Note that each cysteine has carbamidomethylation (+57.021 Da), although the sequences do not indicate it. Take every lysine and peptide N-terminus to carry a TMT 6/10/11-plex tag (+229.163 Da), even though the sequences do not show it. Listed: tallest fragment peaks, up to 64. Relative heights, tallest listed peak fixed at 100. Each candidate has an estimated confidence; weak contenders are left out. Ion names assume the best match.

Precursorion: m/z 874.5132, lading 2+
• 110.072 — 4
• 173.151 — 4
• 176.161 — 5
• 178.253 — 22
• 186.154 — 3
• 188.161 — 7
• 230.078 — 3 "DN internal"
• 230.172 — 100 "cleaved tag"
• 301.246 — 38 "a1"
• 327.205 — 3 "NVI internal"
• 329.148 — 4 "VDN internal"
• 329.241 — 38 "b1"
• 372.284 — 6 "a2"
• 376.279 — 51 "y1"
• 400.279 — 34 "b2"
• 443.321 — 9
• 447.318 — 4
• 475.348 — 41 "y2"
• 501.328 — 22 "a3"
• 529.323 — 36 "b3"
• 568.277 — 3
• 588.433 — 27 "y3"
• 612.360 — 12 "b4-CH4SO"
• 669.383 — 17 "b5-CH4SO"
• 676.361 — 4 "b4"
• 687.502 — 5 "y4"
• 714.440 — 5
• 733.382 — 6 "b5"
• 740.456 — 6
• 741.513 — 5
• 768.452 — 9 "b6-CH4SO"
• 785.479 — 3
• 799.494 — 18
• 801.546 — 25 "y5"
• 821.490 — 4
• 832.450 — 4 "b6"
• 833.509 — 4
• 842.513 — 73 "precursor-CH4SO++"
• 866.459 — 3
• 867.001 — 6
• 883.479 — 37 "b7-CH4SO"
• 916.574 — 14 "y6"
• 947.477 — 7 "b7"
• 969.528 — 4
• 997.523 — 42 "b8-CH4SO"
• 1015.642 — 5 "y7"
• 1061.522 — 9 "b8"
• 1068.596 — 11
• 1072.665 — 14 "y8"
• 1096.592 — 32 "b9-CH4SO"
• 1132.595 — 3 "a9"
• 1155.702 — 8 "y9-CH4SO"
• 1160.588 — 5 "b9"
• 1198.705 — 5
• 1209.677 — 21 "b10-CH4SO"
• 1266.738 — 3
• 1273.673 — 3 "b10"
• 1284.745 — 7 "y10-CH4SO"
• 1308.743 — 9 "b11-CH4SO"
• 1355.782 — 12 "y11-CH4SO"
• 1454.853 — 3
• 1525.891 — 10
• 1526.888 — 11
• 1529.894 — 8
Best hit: VAEM[Oxidation]GVDNVIVK
Reliability: 99%
Other candidates: none found
Modified residues: oxidation on M4
Monoisotopic mass: 1746.9956 Da
Precursor mass error: +9.3 ppm
Explained intensity: 82%
Backbone bonds with an ion: 11 of 11
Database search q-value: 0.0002
Protein: Citrate lyase acyl carrier protein (Dhaf_4208, B8FTX3)
Protein's organism: Desulfitobacterium hafniense
Precursor neutral mass: 1747.012 Da

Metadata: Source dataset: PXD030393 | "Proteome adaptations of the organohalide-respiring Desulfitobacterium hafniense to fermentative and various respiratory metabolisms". Organism: Desulfitobacterium hafniense DCB-2. Recorded for this sample: strain: DCB-2; material: cells; extract: OFF-Gel peptide fraction; fraction: 02. Proteins were subjected to digestion with trypsin. These are HCD spectra acquired on Orbitrap Fusion Lumos.